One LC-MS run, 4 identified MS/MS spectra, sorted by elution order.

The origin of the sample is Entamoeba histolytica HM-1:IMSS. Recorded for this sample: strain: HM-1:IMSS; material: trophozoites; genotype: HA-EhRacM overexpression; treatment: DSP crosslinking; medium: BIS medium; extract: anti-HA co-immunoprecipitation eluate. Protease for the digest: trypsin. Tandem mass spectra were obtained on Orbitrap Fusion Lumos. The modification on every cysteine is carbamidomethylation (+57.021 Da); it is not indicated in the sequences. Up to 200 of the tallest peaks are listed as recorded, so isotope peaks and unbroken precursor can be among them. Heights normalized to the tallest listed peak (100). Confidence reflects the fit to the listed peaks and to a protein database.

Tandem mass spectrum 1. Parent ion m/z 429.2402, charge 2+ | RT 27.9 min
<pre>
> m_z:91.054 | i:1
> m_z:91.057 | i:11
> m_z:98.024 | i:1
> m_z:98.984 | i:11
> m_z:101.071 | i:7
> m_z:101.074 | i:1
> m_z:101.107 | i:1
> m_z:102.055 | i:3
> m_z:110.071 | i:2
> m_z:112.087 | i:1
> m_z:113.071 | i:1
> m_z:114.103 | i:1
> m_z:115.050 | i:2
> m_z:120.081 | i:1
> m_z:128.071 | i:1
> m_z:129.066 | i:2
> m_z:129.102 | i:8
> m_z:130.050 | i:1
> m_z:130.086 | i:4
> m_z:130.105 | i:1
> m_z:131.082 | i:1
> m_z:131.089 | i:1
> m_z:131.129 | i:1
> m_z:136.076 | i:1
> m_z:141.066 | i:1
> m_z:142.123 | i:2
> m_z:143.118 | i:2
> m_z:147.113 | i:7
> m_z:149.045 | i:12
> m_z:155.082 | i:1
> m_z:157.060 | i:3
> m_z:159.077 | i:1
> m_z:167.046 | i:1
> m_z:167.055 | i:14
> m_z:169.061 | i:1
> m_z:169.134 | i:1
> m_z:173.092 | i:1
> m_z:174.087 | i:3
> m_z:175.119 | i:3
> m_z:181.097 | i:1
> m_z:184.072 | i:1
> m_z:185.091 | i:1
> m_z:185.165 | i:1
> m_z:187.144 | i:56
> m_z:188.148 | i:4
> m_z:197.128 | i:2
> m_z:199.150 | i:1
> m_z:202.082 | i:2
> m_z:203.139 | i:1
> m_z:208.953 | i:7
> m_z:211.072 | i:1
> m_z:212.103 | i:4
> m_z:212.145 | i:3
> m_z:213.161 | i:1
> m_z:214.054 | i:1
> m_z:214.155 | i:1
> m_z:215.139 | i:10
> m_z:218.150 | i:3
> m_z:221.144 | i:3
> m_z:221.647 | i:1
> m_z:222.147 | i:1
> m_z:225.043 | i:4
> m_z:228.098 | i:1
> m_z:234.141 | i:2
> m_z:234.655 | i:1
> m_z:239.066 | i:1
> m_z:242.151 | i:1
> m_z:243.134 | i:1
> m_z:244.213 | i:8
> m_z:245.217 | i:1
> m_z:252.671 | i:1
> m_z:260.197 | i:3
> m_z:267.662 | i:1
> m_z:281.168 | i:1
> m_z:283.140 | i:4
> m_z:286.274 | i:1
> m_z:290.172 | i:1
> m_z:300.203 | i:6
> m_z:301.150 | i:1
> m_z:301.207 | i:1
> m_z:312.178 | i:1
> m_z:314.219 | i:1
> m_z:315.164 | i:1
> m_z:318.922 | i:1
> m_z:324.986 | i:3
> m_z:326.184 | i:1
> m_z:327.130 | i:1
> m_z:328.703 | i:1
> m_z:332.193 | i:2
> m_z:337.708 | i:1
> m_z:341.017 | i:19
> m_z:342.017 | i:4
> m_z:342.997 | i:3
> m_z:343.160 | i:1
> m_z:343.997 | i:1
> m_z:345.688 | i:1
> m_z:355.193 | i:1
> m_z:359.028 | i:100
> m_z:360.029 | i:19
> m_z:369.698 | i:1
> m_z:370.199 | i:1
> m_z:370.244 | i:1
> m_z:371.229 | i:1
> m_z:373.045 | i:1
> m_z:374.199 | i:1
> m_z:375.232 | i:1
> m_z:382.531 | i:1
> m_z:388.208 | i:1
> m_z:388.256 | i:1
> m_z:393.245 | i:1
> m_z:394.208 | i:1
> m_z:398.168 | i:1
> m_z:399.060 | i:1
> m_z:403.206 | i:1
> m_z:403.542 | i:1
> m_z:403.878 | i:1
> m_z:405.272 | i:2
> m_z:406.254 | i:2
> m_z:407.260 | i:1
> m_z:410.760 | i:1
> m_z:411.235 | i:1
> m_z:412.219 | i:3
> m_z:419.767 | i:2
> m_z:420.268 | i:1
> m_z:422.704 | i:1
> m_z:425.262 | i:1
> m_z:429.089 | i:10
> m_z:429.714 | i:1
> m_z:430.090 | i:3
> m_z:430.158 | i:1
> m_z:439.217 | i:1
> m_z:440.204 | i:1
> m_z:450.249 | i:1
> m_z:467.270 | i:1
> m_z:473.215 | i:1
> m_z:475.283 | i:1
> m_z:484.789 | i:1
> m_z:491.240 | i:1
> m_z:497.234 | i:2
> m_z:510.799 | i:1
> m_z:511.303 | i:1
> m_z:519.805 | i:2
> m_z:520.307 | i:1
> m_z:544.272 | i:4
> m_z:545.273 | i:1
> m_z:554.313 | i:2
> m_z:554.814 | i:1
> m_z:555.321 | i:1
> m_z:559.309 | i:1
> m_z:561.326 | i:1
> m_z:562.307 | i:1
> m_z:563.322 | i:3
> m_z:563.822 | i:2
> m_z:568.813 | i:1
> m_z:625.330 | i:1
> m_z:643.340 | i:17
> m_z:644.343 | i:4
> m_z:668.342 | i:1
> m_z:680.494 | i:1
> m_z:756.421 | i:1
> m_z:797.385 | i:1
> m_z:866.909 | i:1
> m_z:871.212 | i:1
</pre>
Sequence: TIVDPNAK
Match confidence: 0.99
Competing matches: none close
Matched peaks: y1+ +K = 147.11, y2+ +A = 218.15, y3+ +N = 332.19, y5+ +DP = 544.27, y6+ +V = 643.34, y7+ +I = 756.42, b2+ +TI = 215.14, y1-H2O+ = 129.10, y1-NH3+ = 130.09, y3-NH3+ = 315.16, y4-H2O+ = 411.24, y4-NH3+ = 412.22, y6-H2O+ = 625.33, b2-H2O+ = 197.13, a2+ = 187.14, internal PNA = 283.14, internal DPN = 327.13, internal DPNA = 398.17, Imm-K = 101.11, y1-H2O+ isotope = 130.11, y1-NH3+ isotope = 131.09, a2+ isotope = 188.15, y5+ isotope = 545.27, y6+ isotope = 644.34

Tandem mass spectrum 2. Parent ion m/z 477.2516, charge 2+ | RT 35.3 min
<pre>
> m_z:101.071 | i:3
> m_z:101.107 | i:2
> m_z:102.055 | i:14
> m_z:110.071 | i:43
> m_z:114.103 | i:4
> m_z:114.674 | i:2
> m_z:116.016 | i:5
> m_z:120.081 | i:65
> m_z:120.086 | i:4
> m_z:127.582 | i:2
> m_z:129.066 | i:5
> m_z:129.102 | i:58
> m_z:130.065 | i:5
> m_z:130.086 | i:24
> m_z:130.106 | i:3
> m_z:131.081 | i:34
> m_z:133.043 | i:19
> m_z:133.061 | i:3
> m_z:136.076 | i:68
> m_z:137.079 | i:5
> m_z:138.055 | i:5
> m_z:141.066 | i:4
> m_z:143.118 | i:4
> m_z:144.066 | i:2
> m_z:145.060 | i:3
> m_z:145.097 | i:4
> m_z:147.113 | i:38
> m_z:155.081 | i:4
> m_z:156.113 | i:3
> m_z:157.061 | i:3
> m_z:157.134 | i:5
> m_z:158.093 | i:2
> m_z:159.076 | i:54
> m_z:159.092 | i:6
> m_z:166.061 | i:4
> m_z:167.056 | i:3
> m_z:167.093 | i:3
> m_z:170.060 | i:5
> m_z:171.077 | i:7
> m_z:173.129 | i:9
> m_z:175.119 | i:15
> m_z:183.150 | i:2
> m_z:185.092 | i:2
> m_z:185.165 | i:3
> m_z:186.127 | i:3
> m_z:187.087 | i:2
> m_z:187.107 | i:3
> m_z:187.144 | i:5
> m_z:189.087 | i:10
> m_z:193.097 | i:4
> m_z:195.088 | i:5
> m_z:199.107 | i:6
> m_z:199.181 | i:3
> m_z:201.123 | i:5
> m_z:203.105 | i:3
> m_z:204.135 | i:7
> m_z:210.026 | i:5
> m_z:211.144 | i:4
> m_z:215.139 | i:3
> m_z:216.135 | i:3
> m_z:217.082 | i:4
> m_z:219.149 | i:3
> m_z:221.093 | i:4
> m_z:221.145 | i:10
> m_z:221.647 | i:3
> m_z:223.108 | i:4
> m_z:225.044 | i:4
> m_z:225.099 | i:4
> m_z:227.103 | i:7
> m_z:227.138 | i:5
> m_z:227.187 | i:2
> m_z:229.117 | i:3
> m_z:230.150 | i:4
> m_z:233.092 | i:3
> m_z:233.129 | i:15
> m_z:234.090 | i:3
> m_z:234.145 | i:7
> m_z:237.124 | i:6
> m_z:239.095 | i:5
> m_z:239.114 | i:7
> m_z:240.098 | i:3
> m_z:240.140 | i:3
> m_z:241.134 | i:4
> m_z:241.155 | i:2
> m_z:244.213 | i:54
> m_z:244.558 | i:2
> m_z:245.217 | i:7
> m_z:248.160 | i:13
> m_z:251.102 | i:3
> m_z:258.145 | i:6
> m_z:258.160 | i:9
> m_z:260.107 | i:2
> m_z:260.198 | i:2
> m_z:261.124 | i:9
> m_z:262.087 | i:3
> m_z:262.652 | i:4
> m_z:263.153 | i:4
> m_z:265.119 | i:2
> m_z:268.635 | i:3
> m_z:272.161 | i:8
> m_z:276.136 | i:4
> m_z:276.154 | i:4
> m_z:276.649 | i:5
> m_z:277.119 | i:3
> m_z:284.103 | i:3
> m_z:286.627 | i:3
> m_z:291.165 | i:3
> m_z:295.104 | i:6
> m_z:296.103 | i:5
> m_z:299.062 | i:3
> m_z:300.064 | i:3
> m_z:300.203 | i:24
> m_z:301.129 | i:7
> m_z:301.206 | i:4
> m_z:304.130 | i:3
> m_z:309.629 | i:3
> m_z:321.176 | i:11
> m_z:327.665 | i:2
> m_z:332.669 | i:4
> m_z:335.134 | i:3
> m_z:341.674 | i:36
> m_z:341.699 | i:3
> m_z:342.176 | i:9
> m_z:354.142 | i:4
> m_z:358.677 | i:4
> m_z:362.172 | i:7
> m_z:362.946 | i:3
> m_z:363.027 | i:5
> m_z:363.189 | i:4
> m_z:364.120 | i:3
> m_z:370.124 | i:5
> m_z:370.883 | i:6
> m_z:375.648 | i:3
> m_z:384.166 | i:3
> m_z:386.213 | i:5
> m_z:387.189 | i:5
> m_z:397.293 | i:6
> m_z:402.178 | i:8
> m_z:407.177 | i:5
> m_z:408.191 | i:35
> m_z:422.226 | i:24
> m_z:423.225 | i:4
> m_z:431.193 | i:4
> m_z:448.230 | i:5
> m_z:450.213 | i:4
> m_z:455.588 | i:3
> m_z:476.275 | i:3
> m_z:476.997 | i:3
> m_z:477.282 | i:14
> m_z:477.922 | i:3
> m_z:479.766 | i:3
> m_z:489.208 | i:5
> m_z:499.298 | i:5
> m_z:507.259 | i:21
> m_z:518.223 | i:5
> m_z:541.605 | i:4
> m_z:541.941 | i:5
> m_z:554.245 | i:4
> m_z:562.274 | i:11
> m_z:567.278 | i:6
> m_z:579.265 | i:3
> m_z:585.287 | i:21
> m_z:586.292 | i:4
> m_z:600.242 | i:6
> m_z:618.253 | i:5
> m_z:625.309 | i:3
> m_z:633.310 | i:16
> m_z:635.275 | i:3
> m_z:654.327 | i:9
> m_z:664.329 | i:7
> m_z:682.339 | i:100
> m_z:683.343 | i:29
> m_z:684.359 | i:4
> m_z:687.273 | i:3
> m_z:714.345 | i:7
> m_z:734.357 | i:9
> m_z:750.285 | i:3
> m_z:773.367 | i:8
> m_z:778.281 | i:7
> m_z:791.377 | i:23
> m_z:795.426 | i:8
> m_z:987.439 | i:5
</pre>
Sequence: SALPYTSSK
Match confidence: 0.99
Competing matches: none close
Matched peaks: y1+ +K = 147.11, y2+ +S = 234.15, y3+ +S = 321.18, y4+ +T = 422.23, y5+ +Y = 585.29, y6+ +P = 682.34, y6++ = 341.67, y7+ +L = 795.43, b2+ +SA = 159.08, b3+ +L = 272.16, y1-H2O+ = 129.10, y1-NH3+ = 130.09, y2-H2O+ = 216.14, y4-NH3++ = 203.11, y5-H2O+ = 567.28, y6-H2O+ = 664.33, y6-H2O++ = 332.67, b2-H2O+ = 141.07, a2+ = 131.08, internal PYT = 362.17, Imm-K = 101.11, Imm-Y = 136.08, y1-H2O+ isotope = 130.11, Imm-Y isotope = 137.08, y6++ isotope = 342.18, y4+ isotope = 423.23, y5+ isotope = 586.29, y6+ isotope = 683.34
Further peaks fit a co-eluting peptide: TYHSECFVCTK (3+, m/z 477.87): y2+ = 248.16, b2+ = 265.12, b3+ = 402.18, y3+ = 408.19, b4+ = 489.21, y4+ = 507.26, b5+ = 618.25, y5+ = 654.33, b6+ = 778.28

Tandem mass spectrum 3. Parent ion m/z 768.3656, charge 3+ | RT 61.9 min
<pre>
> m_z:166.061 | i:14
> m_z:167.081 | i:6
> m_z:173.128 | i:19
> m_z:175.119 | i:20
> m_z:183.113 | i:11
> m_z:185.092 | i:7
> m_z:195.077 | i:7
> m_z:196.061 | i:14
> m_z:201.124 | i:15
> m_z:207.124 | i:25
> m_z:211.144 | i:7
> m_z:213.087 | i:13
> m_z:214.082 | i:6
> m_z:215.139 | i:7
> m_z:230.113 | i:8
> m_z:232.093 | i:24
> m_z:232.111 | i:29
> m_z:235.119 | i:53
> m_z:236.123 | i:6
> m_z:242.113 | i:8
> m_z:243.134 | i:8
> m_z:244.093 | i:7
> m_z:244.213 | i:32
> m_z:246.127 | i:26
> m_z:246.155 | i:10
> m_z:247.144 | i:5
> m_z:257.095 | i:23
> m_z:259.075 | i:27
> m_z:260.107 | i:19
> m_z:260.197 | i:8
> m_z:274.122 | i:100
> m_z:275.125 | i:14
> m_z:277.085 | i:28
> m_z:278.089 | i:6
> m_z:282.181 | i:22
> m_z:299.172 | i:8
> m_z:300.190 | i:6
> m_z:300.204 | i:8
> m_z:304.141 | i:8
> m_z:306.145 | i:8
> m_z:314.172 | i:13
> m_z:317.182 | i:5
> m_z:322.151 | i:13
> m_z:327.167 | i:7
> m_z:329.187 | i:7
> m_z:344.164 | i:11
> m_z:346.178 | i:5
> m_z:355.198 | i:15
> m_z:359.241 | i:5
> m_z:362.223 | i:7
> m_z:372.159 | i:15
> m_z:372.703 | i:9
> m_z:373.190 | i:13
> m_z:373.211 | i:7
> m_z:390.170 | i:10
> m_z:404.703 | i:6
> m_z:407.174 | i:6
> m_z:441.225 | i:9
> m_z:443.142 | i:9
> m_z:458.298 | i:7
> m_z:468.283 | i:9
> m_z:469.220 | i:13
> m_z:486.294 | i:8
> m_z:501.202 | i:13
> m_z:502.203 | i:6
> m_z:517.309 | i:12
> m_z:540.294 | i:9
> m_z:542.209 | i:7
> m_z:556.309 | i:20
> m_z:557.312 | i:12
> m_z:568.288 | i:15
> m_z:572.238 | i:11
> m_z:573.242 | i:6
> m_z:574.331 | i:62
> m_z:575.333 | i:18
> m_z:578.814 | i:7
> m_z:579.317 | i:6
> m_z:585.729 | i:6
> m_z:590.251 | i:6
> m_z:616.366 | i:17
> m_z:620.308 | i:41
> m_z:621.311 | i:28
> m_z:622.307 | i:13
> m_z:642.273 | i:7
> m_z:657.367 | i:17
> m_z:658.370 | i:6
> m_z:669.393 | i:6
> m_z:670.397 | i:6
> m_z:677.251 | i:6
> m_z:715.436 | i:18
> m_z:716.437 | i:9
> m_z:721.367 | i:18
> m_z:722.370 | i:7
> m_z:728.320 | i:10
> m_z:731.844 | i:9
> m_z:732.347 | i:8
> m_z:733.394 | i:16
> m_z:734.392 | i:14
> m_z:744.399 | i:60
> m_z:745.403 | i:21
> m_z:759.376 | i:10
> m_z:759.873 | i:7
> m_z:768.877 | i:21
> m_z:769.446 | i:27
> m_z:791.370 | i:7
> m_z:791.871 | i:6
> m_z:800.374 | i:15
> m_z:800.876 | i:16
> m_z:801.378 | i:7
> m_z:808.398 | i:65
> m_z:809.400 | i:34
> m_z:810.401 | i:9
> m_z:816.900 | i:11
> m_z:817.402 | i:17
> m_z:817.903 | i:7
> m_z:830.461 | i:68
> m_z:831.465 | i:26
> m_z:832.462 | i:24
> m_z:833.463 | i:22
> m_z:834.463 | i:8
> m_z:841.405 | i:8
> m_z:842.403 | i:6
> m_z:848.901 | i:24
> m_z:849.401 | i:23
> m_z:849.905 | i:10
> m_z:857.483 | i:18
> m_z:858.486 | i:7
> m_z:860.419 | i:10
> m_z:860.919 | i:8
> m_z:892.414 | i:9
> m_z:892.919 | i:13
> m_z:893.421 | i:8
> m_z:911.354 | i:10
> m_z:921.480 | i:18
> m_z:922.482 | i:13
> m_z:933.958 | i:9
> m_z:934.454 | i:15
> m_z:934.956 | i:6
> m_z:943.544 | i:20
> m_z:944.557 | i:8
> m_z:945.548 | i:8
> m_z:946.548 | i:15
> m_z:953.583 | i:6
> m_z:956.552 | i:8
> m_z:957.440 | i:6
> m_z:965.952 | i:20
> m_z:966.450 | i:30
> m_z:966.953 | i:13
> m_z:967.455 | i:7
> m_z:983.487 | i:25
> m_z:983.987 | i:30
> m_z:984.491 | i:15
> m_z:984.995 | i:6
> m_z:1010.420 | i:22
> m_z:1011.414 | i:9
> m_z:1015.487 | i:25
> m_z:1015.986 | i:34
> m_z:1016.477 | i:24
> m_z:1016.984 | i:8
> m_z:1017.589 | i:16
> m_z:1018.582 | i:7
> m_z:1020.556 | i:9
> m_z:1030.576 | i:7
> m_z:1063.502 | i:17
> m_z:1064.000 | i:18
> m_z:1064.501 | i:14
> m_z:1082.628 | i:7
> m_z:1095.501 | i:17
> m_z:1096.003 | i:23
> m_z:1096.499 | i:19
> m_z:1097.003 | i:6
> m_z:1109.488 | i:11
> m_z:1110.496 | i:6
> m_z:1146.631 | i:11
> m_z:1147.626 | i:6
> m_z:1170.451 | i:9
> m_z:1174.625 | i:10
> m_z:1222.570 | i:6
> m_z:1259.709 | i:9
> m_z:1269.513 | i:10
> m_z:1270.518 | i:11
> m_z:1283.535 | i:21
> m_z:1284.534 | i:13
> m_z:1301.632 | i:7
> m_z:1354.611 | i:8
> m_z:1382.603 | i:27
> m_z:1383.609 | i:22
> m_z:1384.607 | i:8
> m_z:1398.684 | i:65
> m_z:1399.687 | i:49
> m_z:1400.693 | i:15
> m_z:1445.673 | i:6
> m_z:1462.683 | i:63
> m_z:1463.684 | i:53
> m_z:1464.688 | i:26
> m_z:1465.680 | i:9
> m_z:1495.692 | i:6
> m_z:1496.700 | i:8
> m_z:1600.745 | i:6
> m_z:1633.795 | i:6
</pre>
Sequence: ICVFSPHPDDDVISM[+15.9949]GGTIAR
Match confidence: 0.99
Competing matches: none close
Matched peaks: y1+ +R = 175.12, y2+ +A = 246.16, y3+ +I = 359.24, y5+ +GT = 517.31, y6+ +G = 574.33, y7+ +M[+15.9949] = 721.37, y8+ +S = 808.40, y8++ = 404.70, y9+ +I = 921.48, y10+ +V = 1020.56, y11++ +D = 568.29, y14+ +PDD = 1462.68, y14++ = 731.84, y15++ +H = 800.37, y16++ +P = 848.90, y17++ +S = 892.41, y18++ +F = 965.95, y19++ +V = 1015.49, y20++ +C = 1095.50, b2+ +IC = 274.12, b3+ +V = 373.19, b7+ = 841.41, b11+ = 1283.54, b11++ = 642.27, b12+ +V = 1382.60, b13+ +I = 1495.69, y7-CH4SO+ = 657.37, y8-CH4SO+ = 744.40, y8-NH3+ = 791.37, y8-CH4SO++ = 372.70, y9-CH4SO+ = 857.48, y10-CH4SO+ = 956.55, y13-CH4SO+ = 1301.63, y14-CH4SO+ = 1398.68, y16-CH4SO++ = 816.90, y17-CH4SO++ = 860.42, y18-CH4SO++ = 933.96, y18-NH3++ = 957.44, y19-CH4SO++ = 983.49, y20-CH4SO++ = 1063.50, a2+ = 246.13, a12+ = 1354.61, internal VIS-H2O = 282.18, internal VIS = 300.19, internal SPH-H2O = 304.14, internal SPH = 322.15, internal CVF = 407.17, internal PDDD = 443.14, internal FSPH = 469.22, internal PDDDV = 542.21, internal PHPDDD = 677.25, b2+ isotope = 275.13, y6+ isotope = 575.33, y7-CH4SO+ isotope = 658.37, y7+ isotope = 722.37, y14++ isotope = 732.35, y8-CH4SO+ isotope = 745.40, y15++ isotope = 800.88, y15++ 2nd isotope = 801.38, y8+ isotope = 809.40, y8+ 2nd isotope = 810.40, y16-CH4SO++ isotope = 817.40, y16-CH4SO++ 2nd isotope = 817.90, b7+ isotope = 842.40, y16++ isotope = 849.40, y16++ 2nd isotope = 849.91, y9-CH4SO+ isotope = 858.49, y17-CH4SO++ isotope = 860.92, y17++ isotope = 892.92, y17++ 2nd isotope = 893.42, y9+ isotope = 922.48, y18-CH4SO++ isotope = 934.45, y18-CH4SO++ 2nd isotope = 934.96, y18++ isotope = 966.45, y18++ 2nd isotope = 966.95, y18++ 3rd isotope = 967.46, y19-CH4SO++ isotope = 983.99, y19-CH4SO++ 2nd isotope = 984.49, y19-CH4SO++ 3rd isotope = 985.00, y19++ isotope = 1015.99, y20-CH4SO++ isotope = 1064.00, y20-CH4SO++ 2nd isotope = 1064.50, y20++ isotope = 1096.00, y20++ 2nd isotope = 1096.50, y20++ 3rd isotope = 1097.00, b11+ isotope = 1284.53, b12+ isotope = 1383.61, b12+ 2nd isotope = 1384.61, y14-CH4SO+ isotope = 1399.69, y14-CH4SO+ 2nd isotope = 1400.69, y14+ isotope = 1463.68, y14+ 2nd isotope = 1464.69, y14+ 3rd isotope = 1465.68, b13+ isotope = 1496.70
Further peaks fit a co-eluting peptide: EM[+15.9949]IEAIVLPM[+15.9949]TQK (2+, m/z 767.90): b2+ = 277.09, b3+ = 390.17, b5+ = 590.25, y5+ = 620.31, y6+ = 733.39, y7+ = 832.46, y8+ = 945.55

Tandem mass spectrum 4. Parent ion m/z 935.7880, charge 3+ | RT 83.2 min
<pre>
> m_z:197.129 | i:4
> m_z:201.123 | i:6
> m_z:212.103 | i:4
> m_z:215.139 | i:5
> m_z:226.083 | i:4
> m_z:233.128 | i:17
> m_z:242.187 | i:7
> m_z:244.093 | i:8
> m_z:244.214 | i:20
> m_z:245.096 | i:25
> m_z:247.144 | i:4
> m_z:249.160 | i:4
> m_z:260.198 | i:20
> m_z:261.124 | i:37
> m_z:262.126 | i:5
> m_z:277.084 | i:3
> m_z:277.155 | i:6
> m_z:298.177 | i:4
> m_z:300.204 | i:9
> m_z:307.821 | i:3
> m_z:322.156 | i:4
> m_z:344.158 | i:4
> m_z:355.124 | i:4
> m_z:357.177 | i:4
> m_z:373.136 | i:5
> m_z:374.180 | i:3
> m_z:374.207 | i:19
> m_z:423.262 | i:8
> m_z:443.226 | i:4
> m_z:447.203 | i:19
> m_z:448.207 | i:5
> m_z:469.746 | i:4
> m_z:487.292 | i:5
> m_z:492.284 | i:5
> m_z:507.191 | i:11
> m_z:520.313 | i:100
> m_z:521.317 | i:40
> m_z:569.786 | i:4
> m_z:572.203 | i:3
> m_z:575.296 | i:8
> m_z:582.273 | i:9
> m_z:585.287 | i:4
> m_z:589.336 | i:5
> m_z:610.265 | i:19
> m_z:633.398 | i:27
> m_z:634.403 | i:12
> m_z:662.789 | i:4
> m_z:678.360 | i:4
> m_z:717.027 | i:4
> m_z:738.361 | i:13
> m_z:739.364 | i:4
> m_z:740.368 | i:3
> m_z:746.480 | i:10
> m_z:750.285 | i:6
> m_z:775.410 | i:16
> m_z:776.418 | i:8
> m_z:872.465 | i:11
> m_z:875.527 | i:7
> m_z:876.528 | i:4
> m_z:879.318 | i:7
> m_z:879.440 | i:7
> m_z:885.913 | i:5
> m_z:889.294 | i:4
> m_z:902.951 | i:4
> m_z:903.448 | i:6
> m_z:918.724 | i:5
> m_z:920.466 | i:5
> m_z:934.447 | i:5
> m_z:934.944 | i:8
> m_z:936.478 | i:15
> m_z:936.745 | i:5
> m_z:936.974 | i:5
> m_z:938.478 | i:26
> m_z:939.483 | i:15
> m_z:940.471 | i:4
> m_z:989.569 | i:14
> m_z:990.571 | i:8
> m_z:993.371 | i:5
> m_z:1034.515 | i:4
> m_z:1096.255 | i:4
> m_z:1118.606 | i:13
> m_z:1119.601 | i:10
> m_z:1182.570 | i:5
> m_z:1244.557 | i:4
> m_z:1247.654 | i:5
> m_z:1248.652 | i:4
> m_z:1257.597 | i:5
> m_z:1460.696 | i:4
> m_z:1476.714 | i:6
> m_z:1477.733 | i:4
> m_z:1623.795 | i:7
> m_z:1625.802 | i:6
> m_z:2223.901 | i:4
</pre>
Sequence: SLKPYWYPM[+15.9949]FDNEENEILPYLK
Match confidence: 0.99
Competing matches: none close
Matched peaks: y2+ +LK = 260.20, y3+ +Y = 423.26, y4+ +P = 520.31, y5+ +L = 633.40, y6+ +I = 746.48, y7+ +E = 875.53, y8+ +N = 989.57, y9+ +E = 1118.61, y10+ +E = 1247.65, y12+ +DN = 1476.71, y13+ +F = 1623.80, y14++ +M[+15.9949] = 885.91, b2+ +SL = 201.12, b5+ +KPY = 589.34, b6+ +W = 775.41, b7+ +Y = 938.48, b7++ = 469.75, b9+ +PM[+15.9949] = 1182.57, y2-H2O+ = 242.19, b7-H2O+ = 920.47, internal NE-H2O = 226.08, internal PY-CO = 233.13, internal NE = 244.09, internal PM[+15.9949] = 245.10, internal YL-CO = 249.16, internal PY = 261.12, internal YL = 277.16, internal NEE-H2O = 355.12, internal NEI = 357.18, internal NEE = 373.14, internal LPY = 374.21, internal PYW = 447.20, internal ILPY = 487.29, internal PM[+15.9949]FD = 507.19, internal KPYW = 575.30, internal PYWY = 610.27, internal PY isotope = 262.13, internal PYW isotope = 448.21, y4+ isotope = 521.32, y5+ isotope = 634.40, b6+ isotope = 776.42, y7+ isotope = 876.53, b7+ isotope = 939.48, y8+ isotope = 990.57, y9+ isotope = 1119.60, y10+ isotope = 1248.65